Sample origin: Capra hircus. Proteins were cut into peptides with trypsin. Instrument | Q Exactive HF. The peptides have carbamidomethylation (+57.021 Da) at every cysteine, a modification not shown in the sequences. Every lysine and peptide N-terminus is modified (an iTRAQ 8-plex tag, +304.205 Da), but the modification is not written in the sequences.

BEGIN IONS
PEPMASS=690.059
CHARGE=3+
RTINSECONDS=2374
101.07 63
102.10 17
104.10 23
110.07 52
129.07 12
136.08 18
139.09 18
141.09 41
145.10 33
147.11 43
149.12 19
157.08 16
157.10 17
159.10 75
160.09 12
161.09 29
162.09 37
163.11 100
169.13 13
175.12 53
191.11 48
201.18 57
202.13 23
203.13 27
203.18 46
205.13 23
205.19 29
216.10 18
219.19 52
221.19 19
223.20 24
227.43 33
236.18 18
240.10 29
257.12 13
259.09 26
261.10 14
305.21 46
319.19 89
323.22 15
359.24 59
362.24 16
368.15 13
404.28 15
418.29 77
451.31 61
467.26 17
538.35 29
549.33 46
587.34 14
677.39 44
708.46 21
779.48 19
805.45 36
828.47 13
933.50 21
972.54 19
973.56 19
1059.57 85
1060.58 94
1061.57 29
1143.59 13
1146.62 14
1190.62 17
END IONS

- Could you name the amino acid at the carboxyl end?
  K, that is, lysine.

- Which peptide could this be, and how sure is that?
  1) LMQQQQEVAGLSK | 99%

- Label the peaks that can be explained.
  101.07 is imm(Q); 418.29 is b1; 451.31 is y1; 538.35 is y2; 549.33 is b2; 677.39 is b3; 708.46 is y4; 779.48 is y5; 805.45 is b4; 933.50 is b5; 1061.57 is b6; 1190.62 is b7